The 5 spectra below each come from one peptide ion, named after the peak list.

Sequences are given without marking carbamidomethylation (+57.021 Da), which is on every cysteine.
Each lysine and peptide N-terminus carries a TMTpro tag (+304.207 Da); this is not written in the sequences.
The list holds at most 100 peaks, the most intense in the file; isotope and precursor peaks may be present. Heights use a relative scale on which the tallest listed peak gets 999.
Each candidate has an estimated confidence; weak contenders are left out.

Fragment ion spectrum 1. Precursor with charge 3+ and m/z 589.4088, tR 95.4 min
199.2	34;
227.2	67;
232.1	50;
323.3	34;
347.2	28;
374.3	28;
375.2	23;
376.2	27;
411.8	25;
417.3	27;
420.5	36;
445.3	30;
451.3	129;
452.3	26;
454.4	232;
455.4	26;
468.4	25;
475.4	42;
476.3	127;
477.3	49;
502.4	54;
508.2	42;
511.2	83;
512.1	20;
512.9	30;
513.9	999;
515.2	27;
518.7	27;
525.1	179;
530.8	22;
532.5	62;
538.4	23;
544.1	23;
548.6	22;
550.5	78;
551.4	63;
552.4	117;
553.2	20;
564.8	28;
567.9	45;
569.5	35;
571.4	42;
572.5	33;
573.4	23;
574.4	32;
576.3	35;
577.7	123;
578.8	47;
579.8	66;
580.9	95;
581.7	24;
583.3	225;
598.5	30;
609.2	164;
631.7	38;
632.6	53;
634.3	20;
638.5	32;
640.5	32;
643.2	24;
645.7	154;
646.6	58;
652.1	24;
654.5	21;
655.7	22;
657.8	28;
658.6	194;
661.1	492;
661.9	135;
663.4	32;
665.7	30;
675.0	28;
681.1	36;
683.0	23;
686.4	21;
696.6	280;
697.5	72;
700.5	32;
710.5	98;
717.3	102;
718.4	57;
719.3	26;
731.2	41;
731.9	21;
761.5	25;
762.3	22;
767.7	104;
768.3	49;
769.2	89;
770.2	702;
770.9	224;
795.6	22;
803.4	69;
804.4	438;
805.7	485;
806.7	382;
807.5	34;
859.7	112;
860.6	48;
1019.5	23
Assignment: AVKPVLVK
Estimated confidence: fairly confident, 90%
Peak identities:
376.2: b1+
451.3: y1+
452.3: y1+ 13C
454.4: b3++
475.4: b2+
550.5: y2+
552.4: b5++
609.2: b6++
658.6: b7++
663.4: y3+
859.7: y5+
860.6: y5+ 13C

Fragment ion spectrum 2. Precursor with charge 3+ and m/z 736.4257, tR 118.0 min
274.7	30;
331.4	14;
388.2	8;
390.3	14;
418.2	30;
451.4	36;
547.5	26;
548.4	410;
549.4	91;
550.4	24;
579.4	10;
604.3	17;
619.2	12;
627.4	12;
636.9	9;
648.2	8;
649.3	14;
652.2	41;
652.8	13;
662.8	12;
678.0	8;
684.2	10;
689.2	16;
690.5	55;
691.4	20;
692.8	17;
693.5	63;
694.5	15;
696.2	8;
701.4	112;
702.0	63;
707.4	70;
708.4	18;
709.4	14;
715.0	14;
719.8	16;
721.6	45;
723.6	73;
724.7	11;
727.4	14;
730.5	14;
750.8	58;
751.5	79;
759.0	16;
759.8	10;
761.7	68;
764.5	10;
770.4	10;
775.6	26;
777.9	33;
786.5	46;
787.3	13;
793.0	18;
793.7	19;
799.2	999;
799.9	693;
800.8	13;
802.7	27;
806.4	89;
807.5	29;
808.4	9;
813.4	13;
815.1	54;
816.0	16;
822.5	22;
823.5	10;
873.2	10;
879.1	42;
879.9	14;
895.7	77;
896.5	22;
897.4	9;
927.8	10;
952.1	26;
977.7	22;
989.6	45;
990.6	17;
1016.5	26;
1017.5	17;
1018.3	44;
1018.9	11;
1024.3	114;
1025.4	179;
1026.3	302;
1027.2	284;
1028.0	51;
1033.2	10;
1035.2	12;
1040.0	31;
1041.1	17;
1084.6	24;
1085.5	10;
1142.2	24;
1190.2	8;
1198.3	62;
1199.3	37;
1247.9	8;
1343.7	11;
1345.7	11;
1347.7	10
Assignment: LWSDFKDQQK
Estimated confidence: fairly confident, 90%
Peak identities:
418.2: b1+
451.4: y1+
690.5: y3-NH3+
693.5: b6++
701.4: y6++
707.4: y3+
708.4: y3+ 13C
802.7: y8++
806.4: b4+
807.5: b4+ 13C
815.1: b8++
822.5: y4+
823.5: y4+ 13C
879.1: b9++
895.7: y9++

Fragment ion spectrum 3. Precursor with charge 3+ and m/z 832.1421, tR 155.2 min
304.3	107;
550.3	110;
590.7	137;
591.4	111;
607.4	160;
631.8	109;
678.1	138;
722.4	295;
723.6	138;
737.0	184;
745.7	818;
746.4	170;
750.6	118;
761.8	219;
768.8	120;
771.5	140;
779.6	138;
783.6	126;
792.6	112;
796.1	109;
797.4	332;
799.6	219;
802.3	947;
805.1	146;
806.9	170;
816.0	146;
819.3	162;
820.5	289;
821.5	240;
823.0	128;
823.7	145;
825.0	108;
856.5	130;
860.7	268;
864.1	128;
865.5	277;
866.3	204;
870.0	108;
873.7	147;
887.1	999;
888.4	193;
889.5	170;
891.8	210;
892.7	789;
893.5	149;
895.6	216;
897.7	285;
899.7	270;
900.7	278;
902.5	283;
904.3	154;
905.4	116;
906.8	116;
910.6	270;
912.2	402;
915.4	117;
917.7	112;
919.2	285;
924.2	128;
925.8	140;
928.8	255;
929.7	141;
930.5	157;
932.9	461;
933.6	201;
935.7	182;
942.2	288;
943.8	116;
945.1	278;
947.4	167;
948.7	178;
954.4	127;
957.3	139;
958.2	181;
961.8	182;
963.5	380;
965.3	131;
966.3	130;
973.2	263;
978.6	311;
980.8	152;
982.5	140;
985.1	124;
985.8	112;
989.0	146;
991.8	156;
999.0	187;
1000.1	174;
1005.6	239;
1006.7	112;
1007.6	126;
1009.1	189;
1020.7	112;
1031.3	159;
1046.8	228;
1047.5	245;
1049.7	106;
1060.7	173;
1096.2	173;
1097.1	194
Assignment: ALPLWLSLQYLGLDGFVER
Estimated confidence: fairly confident, 90%
Peak identities:
304.3: y2+
550.3: y4+
607.4: y5+
722.4: y6+
745.7: b10++
802.3: b11++
887.1: b13++
892.7: y8+
893.5: y8+ 13C
973.2: b15++
1005.6: y9+
1006.7: y9+ 13C
1046.8: b16++
1096.2: b17++

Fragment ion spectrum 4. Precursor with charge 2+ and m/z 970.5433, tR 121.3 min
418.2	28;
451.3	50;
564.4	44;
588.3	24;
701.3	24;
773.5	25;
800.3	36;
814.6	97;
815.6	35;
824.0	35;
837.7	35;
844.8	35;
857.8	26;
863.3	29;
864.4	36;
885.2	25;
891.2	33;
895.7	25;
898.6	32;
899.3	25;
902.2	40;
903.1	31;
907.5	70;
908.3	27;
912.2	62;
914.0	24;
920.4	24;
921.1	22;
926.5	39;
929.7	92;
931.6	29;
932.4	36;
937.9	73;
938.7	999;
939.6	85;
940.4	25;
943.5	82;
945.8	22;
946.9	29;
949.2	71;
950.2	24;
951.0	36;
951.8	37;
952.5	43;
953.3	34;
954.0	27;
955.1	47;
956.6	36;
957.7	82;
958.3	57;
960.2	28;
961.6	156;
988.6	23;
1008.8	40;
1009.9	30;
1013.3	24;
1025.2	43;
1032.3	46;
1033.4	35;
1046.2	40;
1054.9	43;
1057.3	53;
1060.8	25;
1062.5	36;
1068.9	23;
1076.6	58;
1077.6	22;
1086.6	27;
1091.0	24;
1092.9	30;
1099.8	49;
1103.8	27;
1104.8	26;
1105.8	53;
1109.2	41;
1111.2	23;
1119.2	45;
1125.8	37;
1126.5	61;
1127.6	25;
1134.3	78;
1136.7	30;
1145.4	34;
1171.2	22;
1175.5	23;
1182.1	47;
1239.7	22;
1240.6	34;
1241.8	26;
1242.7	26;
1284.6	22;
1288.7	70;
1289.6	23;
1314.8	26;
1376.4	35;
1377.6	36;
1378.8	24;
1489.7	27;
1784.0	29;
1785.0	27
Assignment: ISM[+15.9949]PDFDLHLK
Estimated confidence: fairly confident, 90%
Peak identities:
418.2: b1+
451.3: y1+
564.4: y2+
814.6: y4+
815.6: y4+ 13C
864.4: b5+
929.7: y5+
961.6: parent-H2O++
1076.6: y6+
1077.6: y6+ 13C
1126.5: b7+
1127.6: b7+ 13C
1239.7: b8+
1288.7: y8+
1289.6: y8+ 13C
1489.7: b10+

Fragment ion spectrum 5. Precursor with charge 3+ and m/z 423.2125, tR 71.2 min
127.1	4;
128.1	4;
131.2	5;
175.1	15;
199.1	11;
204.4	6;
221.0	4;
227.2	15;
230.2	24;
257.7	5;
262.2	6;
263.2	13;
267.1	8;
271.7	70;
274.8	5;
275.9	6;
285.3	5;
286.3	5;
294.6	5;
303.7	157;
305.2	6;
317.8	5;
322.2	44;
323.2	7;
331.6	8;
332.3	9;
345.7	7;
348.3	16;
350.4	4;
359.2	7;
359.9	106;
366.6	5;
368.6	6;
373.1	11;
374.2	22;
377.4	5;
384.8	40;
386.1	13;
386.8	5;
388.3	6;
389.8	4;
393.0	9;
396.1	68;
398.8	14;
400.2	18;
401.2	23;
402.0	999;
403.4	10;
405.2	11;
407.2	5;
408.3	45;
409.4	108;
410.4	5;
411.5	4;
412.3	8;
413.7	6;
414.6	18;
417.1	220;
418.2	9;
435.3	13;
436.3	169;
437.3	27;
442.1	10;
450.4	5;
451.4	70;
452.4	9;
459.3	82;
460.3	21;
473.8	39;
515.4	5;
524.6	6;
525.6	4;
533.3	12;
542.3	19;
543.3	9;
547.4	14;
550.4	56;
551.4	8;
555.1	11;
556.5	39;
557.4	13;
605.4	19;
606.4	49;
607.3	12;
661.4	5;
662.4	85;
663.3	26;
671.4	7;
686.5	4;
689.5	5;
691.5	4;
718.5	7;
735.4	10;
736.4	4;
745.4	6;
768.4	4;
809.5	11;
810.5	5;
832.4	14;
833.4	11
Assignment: MPEM[+15.9949]HFR
Estimated confidence: confident, 99%
Peak identities:
230.2: y3++
303.7: y4++
322.2: y2+
359.9: y5-NH3++
436.3: b1+
437.3: b1+ 13C
459.3: y3+
460.3: y3+ 13C
473.8: b5++
606.4: y4+
607.3: y4+ 13C
662.4: b3+
663.3: b3+ 13C

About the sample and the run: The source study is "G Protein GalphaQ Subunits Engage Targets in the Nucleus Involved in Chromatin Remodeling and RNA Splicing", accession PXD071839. The sample was prepared from Homo sapiens. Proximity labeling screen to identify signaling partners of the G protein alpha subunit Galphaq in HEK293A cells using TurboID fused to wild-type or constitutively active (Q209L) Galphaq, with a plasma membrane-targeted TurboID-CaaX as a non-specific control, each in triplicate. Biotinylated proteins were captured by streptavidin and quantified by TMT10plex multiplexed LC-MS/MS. Conditions of this sample: strain: HEK293A; material: cells; extract: streptavidin pulldown of biotinylated proteins; multiplexed conditions: Galphaq(Q209L)-TurboID, Galphaq(wild type)-TurboID, TurboID-CaaX control. The digestion used trypsin. Recorded with CID fragmentation (instrument: Orbitrap Fusion). Fragment m/z values are accurate only to about 0.5.